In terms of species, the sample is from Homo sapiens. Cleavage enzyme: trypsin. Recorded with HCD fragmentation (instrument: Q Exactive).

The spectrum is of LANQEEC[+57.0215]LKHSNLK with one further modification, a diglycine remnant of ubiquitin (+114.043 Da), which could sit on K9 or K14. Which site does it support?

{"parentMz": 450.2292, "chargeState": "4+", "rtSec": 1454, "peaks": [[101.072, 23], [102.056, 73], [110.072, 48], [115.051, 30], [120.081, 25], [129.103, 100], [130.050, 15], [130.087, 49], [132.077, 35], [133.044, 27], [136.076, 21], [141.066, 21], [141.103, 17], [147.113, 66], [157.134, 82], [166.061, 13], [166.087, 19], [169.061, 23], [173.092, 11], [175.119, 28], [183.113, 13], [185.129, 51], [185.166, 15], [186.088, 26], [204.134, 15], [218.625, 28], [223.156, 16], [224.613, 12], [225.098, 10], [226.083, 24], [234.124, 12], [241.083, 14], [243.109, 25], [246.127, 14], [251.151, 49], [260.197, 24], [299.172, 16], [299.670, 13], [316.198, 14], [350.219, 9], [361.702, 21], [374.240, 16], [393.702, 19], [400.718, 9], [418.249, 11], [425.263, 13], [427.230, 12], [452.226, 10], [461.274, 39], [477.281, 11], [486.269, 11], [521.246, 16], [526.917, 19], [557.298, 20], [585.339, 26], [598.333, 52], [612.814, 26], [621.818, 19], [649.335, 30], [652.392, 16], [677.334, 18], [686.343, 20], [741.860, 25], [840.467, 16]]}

LANQEEC[+57.0215]LK[+114.0429]HSNLK, with K9 as the site. Putting the modification on K9 matches y1+ at 147.113, y4+ at 461.274 and y5+ at 598.333; putting it on K14 does not.

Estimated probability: 99%
Assigned peaks: [(147.113, "y1+ +K"), (260.197, "y2+ +L"), (374.240, "y3+ +N"), (461.274, "y4+ +S"), (598.333, "y5+ +H"), (299.670, "y5++"), (840.467, "y6+ +K[+114.0429]"), (477.281, "y7++ +L"), (557.298, "y8++ +C[+57.0215]"), (621.818, "y9++ +E"), (686.343, "y10++ +E"), (185.129, "b2+ +LA"), (299.172, "b3+ +N"), (427.230, "b4+ +Q"), (129.103, "y1-H2O+"), (130.087, "y1-NH3+"), (612.814, "y9-H2O++"), (677.334, "y10-H2O++"), (741.860, "y11-NH3++"), (157.134, "a2+"), (452.226, "internal HSNL"), (101.072, "Imm-Q"), (102.056, "Imm-E"), (110.072, "Imm-H"), (133.044, "Imm-C(cam)")]